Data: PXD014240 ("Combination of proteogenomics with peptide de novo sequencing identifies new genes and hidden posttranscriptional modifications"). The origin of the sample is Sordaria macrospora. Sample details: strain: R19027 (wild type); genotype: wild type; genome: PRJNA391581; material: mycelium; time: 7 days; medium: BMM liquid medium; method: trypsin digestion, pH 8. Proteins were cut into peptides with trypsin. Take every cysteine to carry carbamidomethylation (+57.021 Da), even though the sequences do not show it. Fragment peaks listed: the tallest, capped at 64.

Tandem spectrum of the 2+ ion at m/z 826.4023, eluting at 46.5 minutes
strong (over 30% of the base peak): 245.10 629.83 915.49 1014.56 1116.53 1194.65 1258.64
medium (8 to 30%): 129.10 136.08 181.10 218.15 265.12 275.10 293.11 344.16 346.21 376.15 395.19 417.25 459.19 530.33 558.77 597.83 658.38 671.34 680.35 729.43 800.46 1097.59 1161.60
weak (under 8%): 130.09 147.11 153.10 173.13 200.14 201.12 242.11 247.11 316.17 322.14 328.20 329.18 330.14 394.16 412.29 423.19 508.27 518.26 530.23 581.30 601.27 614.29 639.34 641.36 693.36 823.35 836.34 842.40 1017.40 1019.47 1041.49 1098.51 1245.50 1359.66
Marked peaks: 147.11 = y1 | 218.15 = y2 | 346.21 = y3 | 417.25 = y4 | 530.33 = y5 | 658.38 = y6 | 729.43 = y7 | 800.46 = y8 | 915.49 = y9 | 1014.56 = y10 | 1161.60 = y11 | 581.30 = y11^2 | 1258.64 = y12 | 629.83 = y12^2 | 680.35 = y13^2 | 293.11 = b2 | 394.16 = b3 | 129.10 = y1-H2O | 130.09 = y1-NH3 | 200.14 = y2-H2O | 201.12 = y2-NH3 | 328.20 = y3-H2O | 329.18 = y3-NH3 | 641.36 = y6-NH3 | 1097.59 = y11-CH4SO | 1194.65 = y12-CH4SO | 597.83 = y12-CH4SO^2 | 671.34 = y13-H2O^2 | 275.10 = b2-H2O | 376.15 = b3-H2O | 265.12 = a2 | 245.10 = internal PM[+15.9949] | 344.16 = internal PM[+15.9949]V | 459.19 = internal PM[+15.9949]VD | 530.23 = internal PM[+15.9949]VDA | 601.27 = internal PM[+15.9949]VDAA | 136.08 = immonium Y
Proposed peptide: EYTPM[+15.9949]VDAAQLAQAK - 0.99
Formula: C71H114N18O25S
Backbone bonds with an ion: 13 of 14
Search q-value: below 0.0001
From protein: ZZ-type domain-containing protein (SMACR_07844, A0A8S8ZQ93)
Protein positions: 415-429
Organism: Sordaria macrospora
Precursor neutral mass: 1650.790 Da